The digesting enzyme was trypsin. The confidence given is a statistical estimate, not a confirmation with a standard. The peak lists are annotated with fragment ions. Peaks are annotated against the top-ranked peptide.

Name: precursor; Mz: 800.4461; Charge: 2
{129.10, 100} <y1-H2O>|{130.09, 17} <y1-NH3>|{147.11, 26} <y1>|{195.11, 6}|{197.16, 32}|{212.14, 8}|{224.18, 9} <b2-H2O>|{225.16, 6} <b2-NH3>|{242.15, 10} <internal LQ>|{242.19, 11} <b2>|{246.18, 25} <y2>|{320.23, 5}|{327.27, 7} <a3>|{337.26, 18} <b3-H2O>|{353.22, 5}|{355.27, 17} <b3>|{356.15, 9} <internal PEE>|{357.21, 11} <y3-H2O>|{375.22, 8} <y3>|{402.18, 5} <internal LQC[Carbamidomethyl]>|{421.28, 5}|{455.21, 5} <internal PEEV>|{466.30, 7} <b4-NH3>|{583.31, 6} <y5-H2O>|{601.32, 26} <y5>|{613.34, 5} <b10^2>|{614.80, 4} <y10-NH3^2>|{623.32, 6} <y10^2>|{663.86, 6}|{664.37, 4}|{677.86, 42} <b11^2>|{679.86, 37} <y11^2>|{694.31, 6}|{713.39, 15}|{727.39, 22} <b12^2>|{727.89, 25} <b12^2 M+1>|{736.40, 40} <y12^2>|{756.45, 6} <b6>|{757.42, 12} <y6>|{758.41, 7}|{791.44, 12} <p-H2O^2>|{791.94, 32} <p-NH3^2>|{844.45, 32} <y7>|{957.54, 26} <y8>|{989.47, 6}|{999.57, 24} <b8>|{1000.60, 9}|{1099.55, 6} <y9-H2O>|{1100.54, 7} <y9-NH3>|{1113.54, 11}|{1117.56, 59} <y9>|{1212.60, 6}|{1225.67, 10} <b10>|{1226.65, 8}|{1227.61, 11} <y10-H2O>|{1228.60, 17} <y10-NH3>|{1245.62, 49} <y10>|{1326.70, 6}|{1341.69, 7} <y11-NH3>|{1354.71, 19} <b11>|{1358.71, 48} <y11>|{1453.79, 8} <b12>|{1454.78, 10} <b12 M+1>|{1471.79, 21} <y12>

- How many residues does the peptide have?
  Residues: 13.

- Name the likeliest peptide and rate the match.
  KLLQC[Carbamidomethyl]LSRPEEVK
Estimated probability: 99%